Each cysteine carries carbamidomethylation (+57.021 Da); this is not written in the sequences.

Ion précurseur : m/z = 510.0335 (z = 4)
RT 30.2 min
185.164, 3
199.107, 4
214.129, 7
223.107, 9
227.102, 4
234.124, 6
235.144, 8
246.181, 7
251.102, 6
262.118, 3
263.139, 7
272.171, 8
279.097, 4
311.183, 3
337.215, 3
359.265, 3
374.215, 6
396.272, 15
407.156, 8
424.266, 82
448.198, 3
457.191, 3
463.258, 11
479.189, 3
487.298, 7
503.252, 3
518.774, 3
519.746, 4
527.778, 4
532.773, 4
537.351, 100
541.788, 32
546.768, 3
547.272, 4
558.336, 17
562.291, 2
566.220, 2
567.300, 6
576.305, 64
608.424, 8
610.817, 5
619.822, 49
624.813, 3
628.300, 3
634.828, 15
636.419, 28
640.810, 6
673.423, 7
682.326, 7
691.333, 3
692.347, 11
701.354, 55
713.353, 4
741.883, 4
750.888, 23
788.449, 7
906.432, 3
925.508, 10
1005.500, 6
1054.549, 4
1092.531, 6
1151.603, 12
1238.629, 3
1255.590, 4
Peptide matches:
1) RGPLIVYSPEHDGKELVK	0.99
Modified residues: none
Backbone bonds with an ion: 13 of 17
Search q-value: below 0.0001
Protein: 60S ribosomal protein L4-like protein (CTHT_0061540, G0SFC3)
Protein's organism: Chaetomium thermophilum
Order taken from the database: R1-G2, G13-E15, V17-K18
Identified fragments: 199.107 = int(PE-CO) | 214.129 = b2+ | 223.107 = int(YS-CO) | 227.102 = int(PE) | 235.144 = int(VY-CO) | 246.181 = y2+ | 251.102 = int(YS) | 263.139 = int(VY) | 311.183 = b3+ | 337.215 = y6++ | 359.265 = y3+ | 396.272 = a4+ | 424.266 = b4+ | 463.258 = y8++ | 479.189 = int(PEHD) | 518.774 = y9-H2O++ | 527.778 = y9++ | 537.351 = b5+ | 567.300 = y10-H2O++ | 576.305 = y10++ | 608.424 = a6+ | 610.817 = y11-H2O++ | 619.822 = y11++ | 636.419 = b6+ | 673.423 = y6+ | 692.347 = y12-H2O++ | 701.354 = y12++ | 741.883 = y13-H2O++ | 750.888 = y13++ | 788.449 = y7+ | 925.508 = y8+ | 1054.549 = y9+ | 1151.603 = y10+ | 1238.629 = y11+

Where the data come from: Organism of origin: Thermochaetoides thermophila. Experimental condition: material: purified mitochondrial complex I. Enzymatic digestion was performed using trypsin. Acquired on Orbitrap Fusion Lumos with HCD.